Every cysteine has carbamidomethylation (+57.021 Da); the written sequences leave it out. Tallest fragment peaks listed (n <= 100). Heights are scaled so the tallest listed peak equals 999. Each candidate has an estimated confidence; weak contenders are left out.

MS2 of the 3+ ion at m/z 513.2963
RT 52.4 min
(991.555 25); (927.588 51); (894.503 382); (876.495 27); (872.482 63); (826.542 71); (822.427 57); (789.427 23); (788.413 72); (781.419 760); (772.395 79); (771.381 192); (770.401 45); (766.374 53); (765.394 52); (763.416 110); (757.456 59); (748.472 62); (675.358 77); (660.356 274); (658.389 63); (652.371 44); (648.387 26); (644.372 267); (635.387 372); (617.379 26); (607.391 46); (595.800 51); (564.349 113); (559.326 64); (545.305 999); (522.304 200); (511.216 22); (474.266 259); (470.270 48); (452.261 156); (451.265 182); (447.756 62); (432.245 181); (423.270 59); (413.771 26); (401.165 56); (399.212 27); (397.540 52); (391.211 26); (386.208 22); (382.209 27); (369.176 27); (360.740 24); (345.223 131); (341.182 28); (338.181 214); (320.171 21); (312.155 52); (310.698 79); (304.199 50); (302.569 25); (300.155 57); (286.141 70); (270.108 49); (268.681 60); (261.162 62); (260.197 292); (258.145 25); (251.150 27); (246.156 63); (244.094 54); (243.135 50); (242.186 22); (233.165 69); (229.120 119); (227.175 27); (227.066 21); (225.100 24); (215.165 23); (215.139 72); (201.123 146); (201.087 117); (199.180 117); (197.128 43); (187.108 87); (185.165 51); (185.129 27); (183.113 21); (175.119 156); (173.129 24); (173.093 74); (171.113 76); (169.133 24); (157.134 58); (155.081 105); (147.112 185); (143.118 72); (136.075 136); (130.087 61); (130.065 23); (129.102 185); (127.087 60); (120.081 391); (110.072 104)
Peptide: ELRAPVDLVAEVAR, 99%
Modifications: none
Molecular formula: C67H116N20O21
Monoisotopic mass: 1536.8624 Da
Share of listed intensity explained: 38%
Cleavages seen: 10 of 13
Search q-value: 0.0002
Organism: Frankia alni
Measured neutral mass: 1536.867 Da
Peak annotations: 545.31 is y5, 781.42 is b7, 894.50 is b8, 644.37 is y6, 474.27 is y4, 452.26 is b4-H2O, 175.12 is y1, 345.22 is y3, 763.42 is b7-H2O, 215.14 is a2, 246.16 is y2, 872.48 is y8, 447.76 is b8++, 757.46 is y7, 300.16 is int(VAE), 312.16 is int(PVD), 243.14 is b2, 470.27 is b4, 876.50 is b8-H2O, 382.21 is b3-NH3, 391.21 is b7++

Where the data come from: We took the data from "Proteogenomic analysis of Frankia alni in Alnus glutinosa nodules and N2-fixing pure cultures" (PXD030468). The sample derives from Frankia alni. Pellets lysed in LDS buffer with bead-beating, short SDS-PAGE, single-band in-gel reduction, iodoacetamide alkylation and trypsin digestion. NanoLC C18 60 min gradient on a Q Exactive HF, Top20 data-dependent acquisition, spectral counting. Conditions of this sample: strain: ACN14a. Digestion enzyme: trypsin. Measurements were performed with Q Exactive HF as the instrument.